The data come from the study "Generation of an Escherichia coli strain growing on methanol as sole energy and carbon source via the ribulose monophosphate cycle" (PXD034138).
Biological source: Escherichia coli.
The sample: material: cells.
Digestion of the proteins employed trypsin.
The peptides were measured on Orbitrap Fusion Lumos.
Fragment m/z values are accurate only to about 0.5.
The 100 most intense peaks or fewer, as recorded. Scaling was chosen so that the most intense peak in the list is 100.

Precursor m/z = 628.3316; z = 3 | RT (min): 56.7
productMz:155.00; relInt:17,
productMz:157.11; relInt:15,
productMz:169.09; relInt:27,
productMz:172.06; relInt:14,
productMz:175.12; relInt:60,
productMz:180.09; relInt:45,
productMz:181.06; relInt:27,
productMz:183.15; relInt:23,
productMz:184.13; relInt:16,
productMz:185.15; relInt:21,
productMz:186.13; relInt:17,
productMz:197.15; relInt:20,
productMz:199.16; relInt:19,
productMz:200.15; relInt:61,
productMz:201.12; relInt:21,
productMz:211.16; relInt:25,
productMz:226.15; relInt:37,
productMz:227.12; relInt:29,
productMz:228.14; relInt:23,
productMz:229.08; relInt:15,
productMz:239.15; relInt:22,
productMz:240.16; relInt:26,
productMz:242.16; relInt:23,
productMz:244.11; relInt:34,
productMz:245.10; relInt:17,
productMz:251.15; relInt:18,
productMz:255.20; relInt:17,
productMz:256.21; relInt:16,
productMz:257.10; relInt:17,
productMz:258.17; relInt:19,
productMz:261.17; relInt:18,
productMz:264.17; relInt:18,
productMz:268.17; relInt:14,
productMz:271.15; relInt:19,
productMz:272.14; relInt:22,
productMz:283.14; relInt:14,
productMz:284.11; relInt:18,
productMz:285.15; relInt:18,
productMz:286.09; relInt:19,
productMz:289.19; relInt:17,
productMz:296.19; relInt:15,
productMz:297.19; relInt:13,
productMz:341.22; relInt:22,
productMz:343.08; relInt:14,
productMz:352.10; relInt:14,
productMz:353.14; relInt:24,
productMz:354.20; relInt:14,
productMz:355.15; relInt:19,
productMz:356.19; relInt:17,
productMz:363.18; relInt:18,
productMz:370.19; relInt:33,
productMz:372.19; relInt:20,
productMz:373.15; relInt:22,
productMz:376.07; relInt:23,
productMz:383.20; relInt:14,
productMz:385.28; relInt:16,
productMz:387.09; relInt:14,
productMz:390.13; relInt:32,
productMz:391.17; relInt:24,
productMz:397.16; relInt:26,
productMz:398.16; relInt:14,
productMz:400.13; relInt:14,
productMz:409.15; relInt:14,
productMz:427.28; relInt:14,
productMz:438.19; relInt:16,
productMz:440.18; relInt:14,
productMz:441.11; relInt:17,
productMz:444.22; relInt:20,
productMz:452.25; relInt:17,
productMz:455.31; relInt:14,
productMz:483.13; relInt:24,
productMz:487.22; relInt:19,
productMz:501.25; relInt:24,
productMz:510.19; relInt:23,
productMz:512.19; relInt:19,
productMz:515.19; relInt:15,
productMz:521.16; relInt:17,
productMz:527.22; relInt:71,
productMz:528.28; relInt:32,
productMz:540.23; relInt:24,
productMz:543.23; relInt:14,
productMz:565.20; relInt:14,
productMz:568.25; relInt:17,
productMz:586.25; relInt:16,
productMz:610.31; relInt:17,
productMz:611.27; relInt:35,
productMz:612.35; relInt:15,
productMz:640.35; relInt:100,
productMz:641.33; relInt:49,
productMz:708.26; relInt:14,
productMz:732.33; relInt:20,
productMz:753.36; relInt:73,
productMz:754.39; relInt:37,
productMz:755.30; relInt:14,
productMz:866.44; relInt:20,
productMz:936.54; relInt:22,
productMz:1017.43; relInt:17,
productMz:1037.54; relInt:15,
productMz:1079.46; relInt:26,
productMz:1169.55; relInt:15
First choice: LM[+15.9949]DKVENGNIILHTNR, probability 99%
Theoretical neutral mass: 1881.9731 Da | Backbone bonds with an ion: 12 of 15 | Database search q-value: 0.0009 | Protein match: Thioredoxin reductase (trxB, P0A9P5) | Precursor neutral mass: 1881.973 Da | Order taken from the database: L1-M2, K4-E6
What each peak is: {"175.12": "y1", "289.19": "y2", "390.13": "y3", "527.22": "y4", "640.35": "y5", "753.36": "y6", "866.44": "y7", "1037.54": "y9", "261.17": "b2", "376.07": "b3", "732.33": "b6", "452.25": "b8^2", "1017.43": "b9", "157.11": "y1-H2O", "271.15": "y2-H2O", "272.14": "y2-NH3", "372.19": "y3-H2O", "373.15": "y3-NH3", "487.22": "b4-NH3", "586.25": "b5-NH3", "528.28": "y4+i", "641.33": "y5+i"}